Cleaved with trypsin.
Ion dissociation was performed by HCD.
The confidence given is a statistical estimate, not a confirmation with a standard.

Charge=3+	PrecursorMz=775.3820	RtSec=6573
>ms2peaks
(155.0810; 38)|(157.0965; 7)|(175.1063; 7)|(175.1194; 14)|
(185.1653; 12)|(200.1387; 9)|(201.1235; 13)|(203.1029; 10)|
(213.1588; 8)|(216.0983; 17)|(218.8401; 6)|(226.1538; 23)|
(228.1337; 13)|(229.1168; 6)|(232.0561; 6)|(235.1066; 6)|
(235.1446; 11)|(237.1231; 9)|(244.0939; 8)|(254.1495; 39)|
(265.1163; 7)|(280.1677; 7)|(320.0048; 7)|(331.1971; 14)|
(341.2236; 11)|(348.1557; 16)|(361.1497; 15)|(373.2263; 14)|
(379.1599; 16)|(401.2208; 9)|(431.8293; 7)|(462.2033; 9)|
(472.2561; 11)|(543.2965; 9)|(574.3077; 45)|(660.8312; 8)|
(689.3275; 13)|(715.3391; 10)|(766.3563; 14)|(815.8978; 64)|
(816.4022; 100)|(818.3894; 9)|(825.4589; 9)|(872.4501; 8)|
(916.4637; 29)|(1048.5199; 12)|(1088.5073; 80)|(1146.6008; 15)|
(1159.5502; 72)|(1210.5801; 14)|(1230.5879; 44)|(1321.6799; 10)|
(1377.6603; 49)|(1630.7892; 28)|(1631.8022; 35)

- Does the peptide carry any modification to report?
  Modifications to report: none.

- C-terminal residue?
  R = arginine.

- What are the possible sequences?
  {"TTYTNIPGVFAAGDVQDHVYR": "firm, 99%"}

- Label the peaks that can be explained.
  816.4022 y15++ iso1; 1088.5073 y9; 1159.5502 y10; 815.8978 y15++; 1377.6603 y12; 574.3077 y4; 1230.5879 y11; 254.1495 int PGV; 155.0810 int PG; 1631.8022 y15 iso1; 916.4637 y7; 1630.7892 y15; 216.0983 int TN; 379.1599 int YTN; 348.1557 b3-H2O; 361.1497 int YTN-H2O; 175.1194 y1; 228.1337 int NI; 689.3275 y5; 472.2561 int PGVFA; 203.1029 b2; 543.2965 int PGVFAA; 401.2208 int PGVF; 237.1231 int TY-CO; 200.1387 int NI-CO; 872.4501 y16++; 244.0939 int QD; 175.1063 a2; 157.0965 int GV; 265.1163 int TY